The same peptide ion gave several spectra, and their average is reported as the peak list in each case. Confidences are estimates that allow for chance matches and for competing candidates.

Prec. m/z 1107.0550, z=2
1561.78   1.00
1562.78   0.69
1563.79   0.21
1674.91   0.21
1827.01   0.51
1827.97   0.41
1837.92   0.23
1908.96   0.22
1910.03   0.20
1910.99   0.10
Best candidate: [iTRAQ8plex]-AYLPTLYAEGPSGSDPDR
Estimated probability: 60%
Fragment ions:
1561.78   1.00 "y15"
1562.78   0.69 "y15 isotope"
1563.79   0.21 "unknown"
1674.91   0.21 "y16"
1827.01   0.51 "b15"
1827.97   0.41 "b15 isotope"
1837.92   0.23 "y17"
1908.96   0.22 "unknown"
1910.03   0.20 "unknown"
1910.99   0.10 "unknown"

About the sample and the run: The sample comes from Arabidopsis thaliana. Fragment ions were generated by CID. MS2 resolution: low (0.5 m/z tolerance).